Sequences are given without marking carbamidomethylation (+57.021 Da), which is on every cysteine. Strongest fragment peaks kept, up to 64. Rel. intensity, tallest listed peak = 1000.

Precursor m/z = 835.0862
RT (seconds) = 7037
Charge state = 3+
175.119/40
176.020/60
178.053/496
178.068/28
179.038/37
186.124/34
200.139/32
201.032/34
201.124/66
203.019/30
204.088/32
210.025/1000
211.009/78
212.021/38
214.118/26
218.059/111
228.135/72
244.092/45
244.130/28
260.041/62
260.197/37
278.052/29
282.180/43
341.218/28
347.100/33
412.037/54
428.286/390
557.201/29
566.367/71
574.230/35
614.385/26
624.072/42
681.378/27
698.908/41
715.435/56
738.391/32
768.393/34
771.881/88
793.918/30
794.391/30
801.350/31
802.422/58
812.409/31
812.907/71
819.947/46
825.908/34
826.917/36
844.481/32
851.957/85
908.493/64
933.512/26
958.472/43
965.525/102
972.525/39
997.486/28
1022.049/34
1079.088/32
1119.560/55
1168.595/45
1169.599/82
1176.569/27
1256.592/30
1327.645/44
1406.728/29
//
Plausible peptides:
- GCENLNLVQDKIM[Oxidation]QETSVPALK, probability 0.99
Intensity explained: 30%
Source protein: FMR1-interacting protein NUFIP2 (Nufip2, Q5F2E7)
Protein's organism: Mus musculus
Residues whose order the peaks leave open: G1-C2, D10-I12, S17-V18, P19-A20, L21-K22
Fragment assignments:
  260.197 y2
  428.286 y4
  614.385 y6
  715.435 y7
  844.481 y8
  972.525 y9
  1119.560 y10
  738.391 y13^2
  802.422 y14^2
  851.957 y15^2
  908.493 y16^2
  965.525 y17^2
  1022.049 y18^2
  1079.088 y19^2
  218.059 b2
  347.100 b3
  574.230 b5
  801.350 b7
  793.918 y14-NH3^2
  557.201 b5-NH3
  282.180 internal PAL
  341.218 internal LNL

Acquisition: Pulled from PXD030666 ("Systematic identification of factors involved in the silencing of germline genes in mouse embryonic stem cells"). Origin (species): Mus musculus. Sample details: material: embryonic stem cells; genotype: Usp7 knockout; treatment: anti-USP7 immunoprecipitation; extract: USP7 immunoprecipitate. The digest was prepared with trypsin. Instrument for these spectra: Q Exactive Plus.